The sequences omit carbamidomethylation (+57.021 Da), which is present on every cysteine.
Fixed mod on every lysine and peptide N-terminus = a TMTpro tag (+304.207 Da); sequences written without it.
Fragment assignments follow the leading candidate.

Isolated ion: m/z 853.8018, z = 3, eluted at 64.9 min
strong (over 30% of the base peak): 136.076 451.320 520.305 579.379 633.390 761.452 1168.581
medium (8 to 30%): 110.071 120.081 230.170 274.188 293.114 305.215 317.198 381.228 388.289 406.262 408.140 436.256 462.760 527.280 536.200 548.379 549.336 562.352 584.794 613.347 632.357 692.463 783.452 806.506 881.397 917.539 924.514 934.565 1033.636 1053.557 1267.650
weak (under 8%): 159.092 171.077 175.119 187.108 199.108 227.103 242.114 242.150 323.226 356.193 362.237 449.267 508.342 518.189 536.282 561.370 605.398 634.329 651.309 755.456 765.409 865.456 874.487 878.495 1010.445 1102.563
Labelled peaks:
136.076 Imm-Y
187.108 internal VS
242.150 internal LQ
293.114 internal YE
305.215 cleaved tag
356.193 internal QNL
362.237 b1+
408.140 internal YED
449.267 b2+
451.320 y1+
520.305 b3+
536.200 internal QYED
561.370 y2-H2O+
562.352 y2-NH3+
579.379 y2+
605.398 a4+
633.390 b4+
692.463 y3+
761.452 b5+
806.506 y4+
917.539 y5-NH3+
924.514 b6+
934.565 y5+
1033.636 y6+
1053.557 b7+
1168.581 b8+
1267.650 b9+
ID: GSALQYEDVSTAVQNLQK
Confidence: 99%
Mods: only the fixed ones | Mass error: -0.1 ppm | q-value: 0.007 | Termini: one end was not made by the enzyme

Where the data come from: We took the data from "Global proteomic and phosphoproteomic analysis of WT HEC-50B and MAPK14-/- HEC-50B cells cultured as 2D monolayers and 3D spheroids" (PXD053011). Organism: Homo sapiens. The sample: strain: HEC-50B; material: cells; time: 12 days culture; extract: phosphopeptides (Fe-NTA enrichment); mixed conditions: wild type and MAPK14 knockout, 2D monolayer and 3D spheroid; fraction: 2. Proteins were digested with trypsin. Instrument = Orbitrap Exploris 480; fragmentation = HCD.